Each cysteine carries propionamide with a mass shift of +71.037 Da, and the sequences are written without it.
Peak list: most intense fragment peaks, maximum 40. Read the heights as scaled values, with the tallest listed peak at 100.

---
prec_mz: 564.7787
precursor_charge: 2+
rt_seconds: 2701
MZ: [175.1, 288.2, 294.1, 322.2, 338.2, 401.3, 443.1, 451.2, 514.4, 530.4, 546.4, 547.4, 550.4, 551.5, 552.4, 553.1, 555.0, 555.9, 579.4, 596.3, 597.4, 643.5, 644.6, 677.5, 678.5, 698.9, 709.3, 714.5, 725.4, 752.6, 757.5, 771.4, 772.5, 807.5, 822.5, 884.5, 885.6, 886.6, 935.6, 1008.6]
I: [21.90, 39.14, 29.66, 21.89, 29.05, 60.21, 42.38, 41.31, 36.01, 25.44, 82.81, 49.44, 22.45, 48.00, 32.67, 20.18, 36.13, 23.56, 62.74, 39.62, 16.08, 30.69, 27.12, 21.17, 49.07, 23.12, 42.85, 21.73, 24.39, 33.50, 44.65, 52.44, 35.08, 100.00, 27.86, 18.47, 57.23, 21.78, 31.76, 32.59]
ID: CFEVYQLR - very high, 99%
Molecular formula: C51H77N13O14S
Calculated mass: 1127.5434 Da
Intensity explained: 26%
Cleavages seen: 5 of 7
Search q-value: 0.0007
Precursor neutral mass: 1127.543 Da
Identified fragments: 175.1 -> y1; 288.2 -> y2; 579.4 -> y4; 678.5 -> y5; 807.5 -> y6; 322.2 -> b2; 451.2 -> b3; 550.4 -> b4; 294.1 -> a2

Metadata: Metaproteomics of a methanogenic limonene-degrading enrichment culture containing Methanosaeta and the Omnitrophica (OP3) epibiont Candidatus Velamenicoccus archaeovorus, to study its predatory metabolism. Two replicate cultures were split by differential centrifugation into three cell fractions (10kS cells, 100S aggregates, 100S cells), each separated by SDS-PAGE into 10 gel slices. Sample details: run type: fraction series; organism: Methanosaeta and Candidatus Velamenicoccus archaeovorus (enrichment culture); material: cells; medium: methanogenic medium with limonene as carbon source; extract: 10 000 S pellet (10kS cells); fraction: gel slice 02. Protein digestion was performed with trypsin. Instrument: LTQ Orbitrap Velos, CID. The fragment scans are low resolution (about ±0.5 m/z).